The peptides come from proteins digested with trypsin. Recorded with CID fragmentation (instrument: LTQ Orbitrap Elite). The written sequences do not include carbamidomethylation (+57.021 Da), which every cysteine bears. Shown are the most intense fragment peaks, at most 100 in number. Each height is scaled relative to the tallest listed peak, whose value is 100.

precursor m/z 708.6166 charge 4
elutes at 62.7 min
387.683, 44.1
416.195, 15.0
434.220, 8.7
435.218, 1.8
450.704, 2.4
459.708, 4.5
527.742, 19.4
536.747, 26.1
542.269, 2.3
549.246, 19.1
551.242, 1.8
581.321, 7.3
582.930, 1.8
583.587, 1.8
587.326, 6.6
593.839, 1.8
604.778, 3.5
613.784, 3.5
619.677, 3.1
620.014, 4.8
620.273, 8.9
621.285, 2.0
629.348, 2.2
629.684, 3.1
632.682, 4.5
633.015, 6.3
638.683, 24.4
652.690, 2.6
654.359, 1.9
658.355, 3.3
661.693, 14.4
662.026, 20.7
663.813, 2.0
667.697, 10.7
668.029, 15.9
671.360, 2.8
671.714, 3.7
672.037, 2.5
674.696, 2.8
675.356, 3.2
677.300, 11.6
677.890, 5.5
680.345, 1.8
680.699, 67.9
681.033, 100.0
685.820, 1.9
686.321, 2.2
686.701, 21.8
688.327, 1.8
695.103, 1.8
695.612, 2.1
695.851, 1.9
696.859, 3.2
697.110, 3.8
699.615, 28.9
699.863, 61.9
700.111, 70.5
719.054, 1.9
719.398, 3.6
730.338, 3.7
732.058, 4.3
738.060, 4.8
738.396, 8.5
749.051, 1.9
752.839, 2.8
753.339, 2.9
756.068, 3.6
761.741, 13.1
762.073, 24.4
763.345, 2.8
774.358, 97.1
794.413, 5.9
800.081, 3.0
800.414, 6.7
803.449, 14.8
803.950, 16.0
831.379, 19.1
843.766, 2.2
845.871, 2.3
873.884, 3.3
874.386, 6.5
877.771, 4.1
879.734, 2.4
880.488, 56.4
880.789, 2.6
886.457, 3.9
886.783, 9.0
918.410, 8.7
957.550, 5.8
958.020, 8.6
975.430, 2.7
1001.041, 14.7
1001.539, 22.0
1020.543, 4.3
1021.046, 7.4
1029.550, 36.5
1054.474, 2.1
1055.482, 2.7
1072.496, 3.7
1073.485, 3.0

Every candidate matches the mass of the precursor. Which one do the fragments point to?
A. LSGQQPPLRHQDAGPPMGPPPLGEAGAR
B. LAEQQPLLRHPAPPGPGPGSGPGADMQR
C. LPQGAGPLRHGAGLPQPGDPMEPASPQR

Candidate B.

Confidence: very strong, 99%
Peak annotations:
y(7)++ 387.683
y(8)++ 416.195
y(3) 434.220
y(9)-H2O++ 450.704
y(9)++ 459.708
y(11)-H2O++ 527.742
y(11)++ 536.747
y(4) 549.246
b(17)+++ 587.326
b(10)++ 593.839
y(13)-H2O++ 604.778
y(13)++ 613.784
b(18)+++ 619.677
b(18)+++ iso1 620.014
b(19)+++ 638.683
b(20)+++ 667.697
b(20)+++ iso1 668.029
y(6) 677.300
b(12)++ 677.890
y(27)++++ 680.345
b(21)+++ 686.701
b(22)+++ 719.054
y(16)-H2O++ 730.338
b(23)+++ 738.060
b(23)+++ iso1 738.396
b(24)+++ 761.741
b(24)+++ iso1 762.073
y(7) 774.358
b(25)+++ 800.081
b(25)+++ iso1 800.414
b(15)++ 803.449
b(15)++ iso1 803.950
y(8) 831.379
b(26)+++ 843.766
b(17)++ 880.488
b(27)+++ 886.457
b(27)+++ iso1 886.783
y(9) 918.410
y(10) 975.430
b(20)++ 1001.041
b(20)++ iso1 1001.539
b(21)-H2O++ 1020.543
b(21)-NH3++ 1021.046
b(21)++ 1029.550
y(11)-H2O 1054.474
y(11)-H2O iso1 1055.482
y(11) 1072.496